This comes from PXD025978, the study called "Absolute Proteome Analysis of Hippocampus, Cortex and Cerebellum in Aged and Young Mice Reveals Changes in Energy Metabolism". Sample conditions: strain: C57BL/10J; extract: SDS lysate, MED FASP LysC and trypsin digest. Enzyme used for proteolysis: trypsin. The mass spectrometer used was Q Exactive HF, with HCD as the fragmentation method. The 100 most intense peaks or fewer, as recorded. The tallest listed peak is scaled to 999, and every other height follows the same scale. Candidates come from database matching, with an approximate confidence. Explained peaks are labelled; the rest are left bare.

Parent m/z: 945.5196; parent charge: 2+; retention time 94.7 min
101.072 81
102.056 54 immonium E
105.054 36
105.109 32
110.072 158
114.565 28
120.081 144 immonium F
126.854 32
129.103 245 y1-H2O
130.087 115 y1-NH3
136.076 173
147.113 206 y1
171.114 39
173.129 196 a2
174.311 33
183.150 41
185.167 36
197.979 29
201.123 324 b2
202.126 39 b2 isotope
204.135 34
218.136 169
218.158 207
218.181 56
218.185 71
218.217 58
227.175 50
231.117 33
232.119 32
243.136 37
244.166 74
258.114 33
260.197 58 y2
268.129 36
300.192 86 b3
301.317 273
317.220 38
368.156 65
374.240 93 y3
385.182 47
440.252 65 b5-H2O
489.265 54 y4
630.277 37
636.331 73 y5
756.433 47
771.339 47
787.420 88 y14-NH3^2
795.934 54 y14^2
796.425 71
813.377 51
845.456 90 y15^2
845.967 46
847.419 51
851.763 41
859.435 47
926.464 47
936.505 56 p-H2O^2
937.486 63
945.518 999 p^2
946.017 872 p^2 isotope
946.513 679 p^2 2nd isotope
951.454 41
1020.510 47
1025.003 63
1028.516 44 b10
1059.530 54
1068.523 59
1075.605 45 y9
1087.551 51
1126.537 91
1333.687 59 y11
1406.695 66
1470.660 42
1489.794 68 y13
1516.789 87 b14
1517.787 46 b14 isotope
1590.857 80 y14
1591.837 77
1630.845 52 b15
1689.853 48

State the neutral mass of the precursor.
1889.025 Da. Working: subtract the proton mass 1.00728 from the m/z, then multiply by 2.

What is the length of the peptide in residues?
The peptide is 17 residues long.

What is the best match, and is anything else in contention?
SIVTGVEEGRLIFDNLK
Confidence: very strong, 99%

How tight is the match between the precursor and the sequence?
Calc. m/z 945.5202, error -0.6 ppm.